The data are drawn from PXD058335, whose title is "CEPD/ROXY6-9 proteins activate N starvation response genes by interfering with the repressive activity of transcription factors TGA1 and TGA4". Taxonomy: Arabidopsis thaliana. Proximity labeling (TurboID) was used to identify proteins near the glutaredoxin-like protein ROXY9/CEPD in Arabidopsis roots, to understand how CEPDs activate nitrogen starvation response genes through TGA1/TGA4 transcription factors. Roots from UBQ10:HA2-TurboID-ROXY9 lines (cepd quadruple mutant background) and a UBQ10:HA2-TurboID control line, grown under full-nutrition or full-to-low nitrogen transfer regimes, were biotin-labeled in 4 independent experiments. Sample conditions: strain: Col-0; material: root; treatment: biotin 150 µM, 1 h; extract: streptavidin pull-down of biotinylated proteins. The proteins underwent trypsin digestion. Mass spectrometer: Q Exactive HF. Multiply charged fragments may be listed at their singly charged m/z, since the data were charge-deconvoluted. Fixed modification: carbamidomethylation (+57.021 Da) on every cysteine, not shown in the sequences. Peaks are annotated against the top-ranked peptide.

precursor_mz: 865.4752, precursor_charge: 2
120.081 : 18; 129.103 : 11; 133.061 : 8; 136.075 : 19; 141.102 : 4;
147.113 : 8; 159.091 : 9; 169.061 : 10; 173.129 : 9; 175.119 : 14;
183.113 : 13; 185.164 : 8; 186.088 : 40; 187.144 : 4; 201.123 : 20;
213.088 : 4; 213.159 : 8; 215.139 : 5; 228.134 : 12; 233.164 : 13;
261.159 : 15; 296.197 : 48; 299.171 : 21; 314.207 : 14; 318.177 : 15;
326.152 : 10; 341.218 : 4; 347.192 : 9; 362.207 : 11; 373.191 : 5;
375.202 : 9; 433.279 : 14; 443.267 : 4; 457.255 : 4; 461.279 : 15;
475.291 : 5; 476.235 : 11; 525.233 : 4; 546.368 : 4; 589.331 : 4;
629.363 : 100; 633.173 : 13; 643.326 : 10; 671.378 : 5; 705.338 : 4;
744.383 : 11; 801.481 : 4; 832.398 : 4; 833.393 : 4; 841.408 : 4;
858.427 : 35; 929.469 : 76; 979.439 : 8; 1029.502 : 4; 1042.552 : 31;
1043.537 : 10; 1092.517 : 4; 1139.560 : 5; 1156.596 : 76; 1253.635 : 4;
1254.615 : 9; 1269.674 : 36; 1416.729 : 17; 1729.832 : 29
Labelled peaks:
| m/z | ion |
|---|---|
| 175.119 | y1 +R |
| 318.177 | y2 +E(+14.02) |
| 629.363 | y5 +PTI |
| 744.383 | y6 +D |
| 858.427 | y7 +N |
| 929.469 | y8 +A |
| 1042.552 | y9 +L |
| 1156.596 | y10 +N |
| 1269.674 | y11 +L |
| 201.123 | b2 +VT |
| 314.207 | b3 +L |
| 461.279 | b4 +F |
| 801.481 | b7 +LNL |
| 841.408 | y7-NH3 |
| 1139.560 | y10-NH3 |
| 183.113 | b2-H2O |
| 296.197 | b3-H2O |
| 443.267 | b4-H2O |
| 671.378 | b6-NH3 |
| 173.129 | a2 |
| 433.279 | a4 |
| 186.088 | internal AN |
| 187.144 | internal TL-CO |
| 213.088 | internal DP |
| 215.139 | internal TL |
| 228.134 | internal LN |
| 233.164 | internal LF-CO |
| 261.159 | internal LF |
| 299.171 | internal NLA |
| 341.218 | internal LNL |
| 362.207 | internal TLF |
| 375.202 | internal FLN |
| 475.291 | internal TLFL |
| 120.081 | F immonium |
Best candidate: VTLFLNLANDPTIE(+14.02)R
Probability: 90%
Not ruled out: n/a
Modifications: methylation on E14
Molecular formula: C78H128N20O24
Error: -3.0 ppm
Matched intensity: 74%
Cleavages seen: 11 of 14
Residues whose order the peaks leave open: V1-T2, P11-I13